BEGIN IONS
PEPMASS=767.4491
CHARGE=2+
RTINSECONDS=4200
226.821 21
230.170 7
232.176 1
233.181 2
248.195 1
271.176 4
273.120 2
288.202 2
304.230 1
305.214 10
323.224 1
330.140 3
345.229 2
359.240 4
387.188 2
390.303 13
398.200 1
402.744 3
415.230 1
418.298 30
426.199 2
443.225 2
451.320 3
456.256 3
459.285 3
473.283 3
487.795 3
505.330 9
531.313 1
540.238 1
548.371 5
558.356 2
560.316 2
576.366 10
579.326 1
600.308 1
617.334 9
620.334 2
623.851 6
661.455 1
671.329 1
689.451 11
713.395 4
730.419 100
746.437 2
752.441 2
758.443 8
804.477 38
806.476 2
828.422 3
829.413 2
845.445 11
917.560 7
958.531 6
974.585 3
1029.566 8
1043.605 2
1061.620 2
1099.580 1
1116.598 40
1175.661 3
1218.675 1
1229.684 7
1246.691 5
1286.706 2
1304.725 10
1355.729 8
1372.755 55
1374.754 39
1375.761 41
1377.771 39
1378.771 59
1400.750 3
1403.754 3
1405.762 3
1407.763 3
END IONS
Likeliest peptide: (+304.21)-ISAIDIGSNAIR
Assignment confidence: 0.80
Runners-up: (+304.21)-LSAIDIGSNAIR [0.15]
I/L variants: identical fragment masses.
Precursor neutral mass: 1532.884 Da
Marked peaks, taking the likeliest candidate:
271.176,y2-NH3
273.120,int SNA
288.202,y2
305.214,whole tag
330.140,int GSNA
359.240,y3
387.188,int SAID
390.303,a1
418.298,b1
456.256,y4-NH3
473.283,y4
505.330,b2
548.371,a3
558.356,b3-H2O
560.316,y5
576.366,b3
600.308,y6-NH3
617.334,y6
661.455,a4
689.451,b4
713.395,y7-NH3
730.419,y7
758.443,precursor-H2O^2
804.477,b5
828.422,y8-NH3
845.445,y8
917.560,b6
958.531,y9
974.585,b7
1029.566,y10
1043.605,b8-H2O
1061.620,b8
1099.580,y11-NH3
1116.598,y11
1175.661,b9
1246.691,b10

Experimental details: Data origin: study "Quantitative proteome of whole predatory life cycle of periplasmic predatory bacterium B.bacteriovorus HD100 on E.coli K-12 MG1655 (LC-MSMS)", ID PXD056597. Biological source: Bdellovibrio bacteriovorus HD100. The sample: strain: HD100 and K-12 MG1655; material: cell pellet; genotype: wild type; medium: Ca/HEPES buffer. Enzyme: trypsin. The mass spectrometer used for acquisition was Orbitrap Fusion Lumos.